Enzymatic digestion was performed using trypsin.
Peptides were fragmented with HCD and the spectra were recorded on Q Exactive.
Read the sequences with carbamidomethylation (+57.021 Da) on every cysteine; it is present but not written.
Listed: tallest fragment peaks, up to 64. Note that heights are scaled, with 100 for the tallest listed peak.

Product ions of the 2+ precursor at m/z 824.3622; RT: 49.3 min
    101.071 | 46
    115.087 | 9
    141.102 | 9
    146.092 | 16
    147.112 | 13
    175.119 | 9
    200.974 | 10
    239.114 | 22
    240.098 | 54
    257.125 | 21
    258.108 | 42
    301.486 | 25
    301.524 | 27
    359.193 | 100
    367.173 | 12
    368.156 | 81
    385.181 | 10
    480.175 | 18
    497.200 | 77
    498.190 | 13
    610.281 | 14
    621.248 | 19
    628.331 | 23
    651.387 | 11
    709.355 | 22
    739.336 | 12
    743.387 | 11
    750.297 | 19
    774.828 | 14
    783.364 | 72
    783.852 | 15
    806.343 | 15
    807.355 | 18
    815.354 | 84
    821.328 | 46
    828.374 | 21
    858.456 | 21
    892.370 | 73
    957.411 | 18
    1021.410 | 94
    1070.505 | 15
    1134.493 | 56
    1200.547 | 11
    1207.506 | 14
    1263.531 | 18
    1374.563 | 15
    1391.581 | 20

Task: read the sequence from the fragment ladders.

The neutral mass of the precursor (m/z 824.3622, 2+) is 1646.710 Da.

y ions read from the C-terminal end; the starting point is water plus a proton (19.018):
y1 147.112: +128.094 = K
y3 359.193: +212.081 = a gap consistent with D + P
y5 621.248: +262.055 = a gap consistent with D + M(+15.99)
y6 750.297: +129.049 = E
y7 821.328: +71.031 = A
y8 892.370: +71.042 = A
y9 1021.410: +129.040 = E
y10 1134.493: +113.083 = L/I
y11 1263.531: +129.038 = E
y12 1391.581: +128.050 = Q
Subtracting the last y ion from MH+: 256.14 = a gap consistent with K + Q, or Q + Q

b ions read from the N-terminal end; the starting point is a proton (1.007):
b2 257.125: +256.118 = perhaps Q + Q
b3 385.181: +128.056 = Q

Putting the steps together: [256.118]QELEAAE[262.055][212.081]K. This is not a full sequence. Leu and Ile weigh the same, so both are written L.

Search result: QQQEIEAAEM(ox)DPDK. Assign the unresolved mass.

QQ accounts for the 256.118 gap (calc. 256.117).
M(ox)D accounts for the 262.055 gap (calc. 262.062).
PD accounts for the 212.081 gap (calc. 212.080).
The whole peptide comes to 1646.709 Da, against 1646.710 measured.

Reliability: 99%
Labelled peaks: 101.071 a1, 147.112 y1, 239.114 b2-H2O, 240.098 b2-NH3, 257.125 b2, 258.108 int(QE), 359.193 y3, 367.173 b3-H2O, 368.156 b3-NH3, 385.181 b3, 497.200 b4-NH3, 610.281 b5-NH3, 621.248 y5, 739.336 b6-NH3, 750.297 y6, 815.354 prec-H2O++, 821.328 y7, 828.374 y8-CH4SO, 892.370 y8, 957.411 y9-CH4SO, 1021.410 y9, 1134.493 y10, 1263.531 y11, 1374.563 y12-NH3, 1391.581 y12